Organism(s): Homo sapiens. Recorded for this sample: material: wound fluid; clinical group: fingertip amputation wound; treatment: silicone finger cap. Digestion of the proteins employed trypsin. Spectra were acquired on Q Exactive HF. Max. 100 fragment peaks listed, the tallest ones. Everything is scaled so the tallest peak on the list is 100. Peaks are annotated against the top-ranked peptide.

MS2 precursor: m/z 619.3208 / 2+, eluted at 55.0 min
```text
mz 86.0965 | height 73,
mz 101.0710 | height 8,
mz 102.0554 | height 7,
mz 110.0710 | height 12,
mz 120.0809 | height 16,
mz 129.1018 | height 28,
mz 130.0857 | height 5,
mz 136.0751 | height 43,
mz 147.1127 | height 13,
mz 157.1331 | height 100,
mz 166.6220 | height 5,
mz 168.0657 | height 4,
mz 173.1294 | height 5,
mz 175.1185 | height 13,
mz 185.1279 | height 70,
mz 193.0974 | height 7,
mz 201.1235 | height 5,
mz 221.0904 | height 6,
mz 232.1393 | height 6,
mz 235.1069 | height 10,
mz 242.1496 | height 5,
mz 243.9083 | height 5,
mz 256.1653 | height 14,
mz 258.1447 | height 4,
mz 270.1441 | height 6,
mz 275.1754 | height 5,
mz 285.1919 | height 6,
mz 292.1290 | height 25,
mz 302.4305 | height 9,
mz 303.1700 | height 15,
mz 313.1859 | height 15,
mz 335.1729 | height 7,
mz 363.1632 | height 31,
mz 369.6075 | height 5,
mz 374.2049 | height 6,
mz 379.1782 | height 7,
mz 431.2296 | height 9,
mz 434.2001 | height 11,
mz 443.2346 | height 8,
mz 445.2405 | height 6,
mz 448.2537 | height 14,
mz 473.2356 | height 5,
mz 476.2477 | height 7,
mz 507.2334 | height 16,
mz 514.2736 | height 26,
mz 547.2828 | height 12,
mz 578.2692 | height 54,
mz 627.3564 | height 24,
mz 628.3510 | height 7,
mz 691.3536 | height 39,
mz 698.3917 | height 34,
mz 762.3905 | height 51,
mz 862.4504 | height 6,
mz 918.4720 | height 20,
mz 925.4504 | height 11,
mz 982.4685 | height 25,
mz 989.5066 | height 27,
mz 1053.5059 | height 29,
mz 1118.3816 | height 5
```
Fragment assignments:
ion	m/z
immonium L/I	86.0965
immonium Q	101.0710
immonium Y	136.0751
a2	157.1331
y1	175.1185
b2	185.1279
GY-CO internal	193.0974
GY internal	221.0904
y2	232.1393
YA internal	235.1069
IAG internal	242.1496
b3	256.1653
a4	285.1919
AGY internal	292.1290
b4	313.1859
AGYA internal	363.1632
y3	379.1782
y4-CH4SO	443.2346
a5	448.2537
b5	476.2477
y4	507.2334
y5-CH4SO	514.2736
b6	547.2828
y5	578.2692
y6-CH4SO	627.3564
y6	691.3536
y7-CH4SO	698.3917
y7	762.3905
y9-CH4SO	918.4720
y8	925.4504
y9	982.4685
y10-CH4SO	989.5066
y10	1053.5059
Peptide call: AIAGYALAQM[Oxidation]GR [almost certain]
Mods: oxidation on M10; Elemental formula: C53H88N16O16S; Monoisotopic mass: 1236.6285 Da; Error: -1.2 ppm; Bond coverage: 10 of 11; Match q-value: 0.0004; Protein: Complement C3 (C3, P01024); Precursor neutral mass: 1236.627 Da